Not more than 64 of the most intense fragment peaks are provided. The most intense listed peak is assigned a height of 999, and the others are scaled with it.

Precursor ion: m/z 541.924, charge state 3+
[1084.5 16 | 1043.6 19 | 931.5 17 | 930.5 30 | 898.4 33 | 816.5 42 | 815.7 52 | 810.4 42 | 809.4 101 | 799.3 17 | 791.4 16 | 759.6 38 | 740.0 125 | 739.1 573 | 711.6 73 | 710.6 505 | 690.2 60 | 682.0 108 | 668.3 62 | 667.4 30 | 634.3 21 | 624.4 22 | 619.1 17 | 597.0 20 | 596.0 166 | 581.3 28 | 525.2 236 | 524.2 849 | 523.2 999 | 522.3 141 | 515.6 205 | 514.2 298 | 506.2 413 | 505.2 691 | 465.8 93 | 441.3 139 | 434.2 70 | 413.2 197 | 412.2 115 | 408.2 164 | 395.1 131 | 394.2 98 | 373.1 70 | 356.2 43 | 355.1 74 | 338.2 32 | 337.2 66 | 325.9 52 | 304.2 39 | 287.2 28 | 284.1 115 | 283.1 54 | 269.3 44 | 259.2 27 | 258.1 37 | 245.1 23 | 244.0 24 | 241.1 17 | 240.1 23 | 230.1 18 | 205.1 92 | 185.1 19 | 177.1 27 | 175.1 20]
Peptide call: FGGD(+57.02)FLDFQVHER
Match confidence: 90%
Formula: C74H102N20O22 | Theoretical neutral mass: 1622.7478 Da | Matched intensity: 43% | Backbone bonds with an ion: 12 of 12 | Species: Saccharomyces cerevisiae | Measured neutral mass: 1622.750 Da | Order not shown by the fragments: none
Peak assignments:
175.1,y1
177.1,a2
205.1,b2
287.2,y2-NH3
304.2,y2
408.2,y6 2+
434.2,b4
441.3,y3
465.8,y7 2+
522.3,y8 2+ or y4-H2O
523.2,y4-NH3
581.3,b5
596.0,y9 2+
668.3,y5
682.0,y10 2+
710.6,y11 2+
739.1,y12 2+
809.4,b7
810.4,b7 iso1
930.5,y7
931.5,y7 iso1
1043.6,y8
1084.5,b9

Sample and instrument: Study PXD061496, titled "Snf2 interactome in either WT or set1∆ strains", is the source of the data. The sample was obtained from Saccharomyces cerevisiae. Recorded for this sample: material: Snf2-GFP affinity purification; extract: GFP nanobody pull-down, in-gel trypsin digest. Proteins were digested with trypsin. Spectrometer: Orbitrap Fusion. Fragment tolerance: 0.5 m/z.